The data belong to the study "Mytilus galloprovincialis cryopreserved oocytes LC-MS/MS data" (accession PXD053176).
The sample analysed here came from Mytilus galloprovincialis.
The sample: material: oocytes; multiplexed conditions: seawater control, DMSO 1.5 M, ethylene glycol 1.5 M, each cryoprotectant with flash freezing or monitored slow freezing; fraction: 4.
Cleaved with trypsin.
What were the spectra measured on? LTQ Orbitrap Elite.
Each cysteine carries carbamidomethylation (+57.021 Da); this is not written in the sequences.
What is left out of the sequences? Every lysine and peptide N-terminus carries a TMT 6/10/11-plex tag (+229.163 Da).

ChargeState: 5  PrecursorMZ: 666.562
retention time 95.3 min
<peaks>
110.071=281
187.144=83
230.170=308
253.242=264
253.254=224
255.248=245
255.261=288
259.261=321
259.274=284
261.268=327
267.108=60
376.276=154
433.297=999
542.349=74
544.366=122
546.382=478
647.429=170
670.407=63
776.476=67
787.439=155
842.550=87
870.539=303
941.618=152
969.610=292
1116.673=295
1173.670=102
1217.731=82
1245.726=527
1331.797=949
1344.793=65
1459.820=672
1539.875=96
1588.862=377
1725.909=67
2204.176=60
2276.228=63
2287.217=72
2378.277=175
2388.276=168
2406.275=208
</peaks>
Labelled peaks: 433.297 y2, 1459.820 b9, 1245.726 b7, 546.382 y3, 1588.862 b10, 230.170 tag ion, 870.539 b4, 1116.673 b6, 969.610 b5, 110.071 immonium H, 2406.275 b17, 2378.277 a17, 647.429 y4, 2388.276 b17-18, 376.276 y1, 941.618 a5, 1539.875 y12-64, 842.550 a4, 1217.731 a7, 2287.217 b16-18, 776.476 y5, 1725.909 b11, 1344.793 b8, 2204.176 b15, 267.108 internal EH
Peptide: KGPEVFEVDEHPRPQTTM(+15.99)ETLGK
Confidence: 0.99
Modified residues: oxidation on M18
Formula: C138[13C]12H241N34[15N]3O45S
Theoretical neutral mass: 3327.7742 Da
Bonds covered: 15 of 22
From protein: Acetyl-CoA acyltransferase 2 (MGAL_10B023465, A0A8B6C5G7)
Precursor neutral mass: 3327.774 Da
Stretches of unproven order: K1-E4, P12-Q15